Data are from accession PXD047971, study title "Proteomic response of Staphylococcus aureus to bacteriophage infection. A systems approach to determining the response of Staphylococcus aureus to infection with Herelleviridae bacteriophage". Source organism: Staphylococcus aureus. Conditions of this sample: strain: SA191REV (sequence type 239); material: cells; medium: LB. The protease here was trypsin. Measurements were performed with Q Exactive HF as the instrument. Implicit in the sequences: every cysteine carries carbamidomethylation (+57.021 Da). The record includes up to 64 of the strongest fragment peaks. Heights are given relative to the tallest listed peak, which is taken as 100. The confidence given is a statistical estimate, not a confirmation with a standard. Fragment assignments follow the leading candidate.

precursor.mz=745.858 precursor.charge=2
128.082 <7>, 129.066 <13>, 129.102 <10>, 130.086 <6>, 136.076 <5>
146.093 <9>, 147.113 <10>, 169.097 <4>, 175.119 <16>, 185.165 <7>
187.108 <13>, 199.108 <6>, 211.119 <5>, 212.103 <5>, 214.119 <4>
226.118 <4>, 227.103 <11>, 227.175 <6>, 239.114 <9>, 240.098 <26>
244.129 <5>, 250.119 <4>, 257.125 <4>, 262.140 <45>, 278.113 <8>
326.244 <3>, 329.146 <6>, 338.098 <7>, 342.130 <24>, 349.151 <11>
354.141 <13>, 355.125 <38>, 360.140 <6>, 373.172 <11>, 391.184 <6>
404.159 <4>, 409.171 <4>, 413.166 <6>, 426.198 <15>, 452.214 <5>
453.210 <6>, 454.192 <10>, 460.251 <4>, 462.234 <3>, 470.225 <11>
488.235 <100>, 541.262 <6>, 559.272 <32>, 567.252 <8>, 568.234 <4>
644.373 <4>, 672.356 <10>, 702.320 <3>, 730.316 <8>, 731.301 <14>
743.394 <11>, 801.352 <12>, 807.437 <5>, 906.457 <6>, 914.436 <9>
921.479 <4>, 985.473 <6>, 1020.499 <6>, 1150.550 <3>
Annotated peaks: 129.102 -> y1-18, 130.086 -> y1-17, 136.076 -> Y immonium, 147.113 -> y1, 169.097 -> internal AP, 199.108 -> internal PE-28, 214.119 -> internal VN, 227.103 -> internal PE, 239.114 -> b2-18, 240.098 -> b2-17, 244.129 -> y2-18, 250.119 -> internal NY-28, 257.125 -> b2, 262.140 -> y2, 278.113 -> internal NY, 329.146 -> internal DVN, 342.130 -> internal PED, 349.151 -> internal NYA, 354.141 -> b3-18, 355.125 -> b3-17, 373.172 -> y3-18, 391.184 -> y3, 413.166 -> internal APED, 453.210 -> b4-18, 454.192 -> b4-17, 462.234 -> internal NYAL, 470.225 -> y4-18, 488.235 -> y4, 541.262 -> y5-18, 559.272 -> y5, 567.252 -> b5-18, 568.234 -> b5-17, 672.356 -> y6, 730.316 -> b6-18, 731.301 -> b6-17, 743.394 -> y7, 801.352 -> b7-18, 906.457 -> y8, 914.436 -> b8-18, 985.473 -> b9-18, 1020.499 -> y9
Best match: QQDVNYALAPEDK, 0.99
Calculated monoisotopic mass: 1489.7049 Da | Explained intensity: 78% | Organism: Staphylococcus aureus | Observed mass: 1489.701 Da